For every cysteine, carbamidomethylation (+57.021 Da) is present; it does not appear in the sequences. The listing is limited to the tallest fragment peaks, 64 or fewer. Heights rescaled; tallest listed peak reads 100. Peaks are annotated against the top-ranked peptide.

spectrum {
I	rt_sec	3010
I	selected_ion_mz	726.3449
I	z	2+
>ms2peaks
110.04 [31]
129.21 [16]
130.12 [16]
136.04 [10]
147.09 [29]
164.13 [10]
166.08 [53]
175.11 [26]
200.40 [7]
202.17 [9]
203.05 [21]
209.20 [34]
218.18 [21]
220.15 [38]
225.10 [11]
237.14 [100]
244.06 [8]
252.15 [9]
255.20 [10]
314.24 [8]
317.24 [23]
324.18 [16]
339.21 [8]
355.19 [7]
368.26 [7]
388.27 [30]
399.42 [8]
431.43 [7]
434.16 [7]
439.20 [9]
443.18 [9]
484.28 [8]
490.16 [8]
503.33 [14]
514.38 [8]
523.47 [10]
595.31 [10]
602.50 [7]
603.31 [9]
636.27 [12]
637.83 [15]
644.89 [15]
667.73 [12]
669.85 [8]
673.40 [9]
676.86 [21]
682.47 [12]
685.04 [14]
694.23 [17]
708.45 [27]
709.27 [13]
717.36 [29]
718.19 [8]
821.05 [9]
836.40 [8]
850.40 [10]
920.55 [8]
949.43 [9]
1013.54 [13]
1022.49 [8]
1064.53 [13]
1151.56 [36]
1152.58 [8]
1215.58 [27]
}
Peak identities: 237.14 is b2, 209.20 is a2, 110.04 is H immonium, 388.27 is y4, 717.36 is parent-H2O^2, 147.09 is y1, 1215.58 is y11, 676.86 is y12^2, 218.18 is y2, 129.21 is y1-H2O, 324.18 is b3, 503.33 is y5, 1064.53 is b9, 1013.54 is y9, 850.40 is y8, 136.04 is Y immonium, 949.43 is b8, 439.20 is b4, 836.40 is b7, 314.24 is y3-NH3
Top candidate: VHSDYSM(+15.99)IDGLAK, probability 99%
Modifications: oxidation on M7
Calculated mass: 1450.6762 Da
Mass error: -0.7 ppm
Matched intensity: 43%
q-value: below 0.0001
Residues whose order the peaks leave open: S6-M7, G10-L11

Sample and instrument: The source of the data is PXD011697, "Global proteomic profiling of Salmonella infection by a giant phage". The sample derives from Salmonella phage SPN3US. Sample details: material: cells; medium: M9CA medium with glucose. The enzyme used for digestion was trypsin. Note that the instrument was Orbitrap Fusion Lumos. Low-resolution MS/MS; allow 0.5 m/z on fragment masses.